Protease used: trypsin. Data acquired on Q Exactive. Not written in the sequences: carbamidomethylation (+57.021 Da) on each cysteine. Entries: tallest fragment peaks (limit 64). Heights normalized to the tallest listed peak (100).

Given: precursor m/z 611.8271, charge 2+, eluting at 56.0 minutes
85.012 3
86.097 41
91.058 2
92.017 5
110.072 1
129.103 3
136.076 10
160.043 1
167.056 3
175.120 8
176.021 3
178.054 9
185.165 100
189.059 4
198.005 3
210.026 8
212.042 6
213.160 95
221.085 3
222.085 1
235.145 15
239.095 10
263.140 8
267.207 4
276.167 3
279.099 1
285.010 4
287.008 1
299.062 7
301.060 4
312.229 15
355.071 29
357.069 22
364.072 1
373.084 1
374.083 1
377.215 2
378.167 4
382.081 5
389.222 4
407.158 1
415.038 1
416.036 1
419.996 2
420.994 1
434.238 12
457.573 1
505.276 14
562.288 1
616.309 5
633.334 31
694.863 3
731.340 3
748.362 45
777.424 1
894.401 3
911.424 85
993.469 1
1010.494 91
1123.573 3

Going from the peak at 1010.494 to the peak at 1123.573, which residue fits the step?
The gap amounts to 113.079; the matching residue is leucine or isoleucine (L/I) at residue mass 113.084.

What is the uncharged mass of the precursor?
Neutral mass: 1221.640 Da; formula: (m/z − 1.00728) × 2.

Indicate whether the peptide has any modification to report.
No, none to report.

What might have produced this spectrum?
- VIVYDQAGTTR [0.99]

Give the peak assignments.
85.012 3 none
86.097 41 imm(L/I)
91.058 2 none
92.017 5 none
110.072 1 none
129.103 3 none
136.076 10 imm(Y)
160.043 1 none
167.056 3 none
175.120 8 y1
176.021 3 none
178.054 9 none
185.165 100 a2
189.059 4 none
198.005 3 none
210.026 8 none
212.042 6 none
213.160 95 b2
221.085 3 none
222.085 1 none
235.145 15 VY-28 internal
239.095 10 none
263.140 8 VY internal
267.207 4 none
276.167 3 y2
279.099 1 YD internal
285.010 4 none
287.008 1 none
299.062 7 none
301.060 4 none
312.229 15 b3
355.071 29 none
357.069 22 none
364.072 1 none
373.084 1 none
374.083 1 none
377.215 2 y3
378.167 4 VYD internal
382.081 5 none
389.222 4 none
407.158 1 YDQ internal
415.038 1 none
416.036 1 none
419.996 2 none
420.994 1 none
434.238 12 y4
457.573 1 none
505.276 14 y5
562.288 1 y10^2
616.309 5 y6-17
633.334 31 y6
694.863 3 none
731.340 3 y7-17
748.362 45 y7
777.424 1 none
894.401 3 y8-17
911.424 85 y8
993.469 1 y9-17
1010.494 91 y9
1123.573 3 y10

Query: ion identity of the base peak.
m/z 185.165 is assigned as a2, that is, the first 2 residues (VI), charge 1+, minus CO.

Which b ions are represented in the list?
b2 and b3.

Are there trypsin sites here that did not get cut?
Zero missed sites.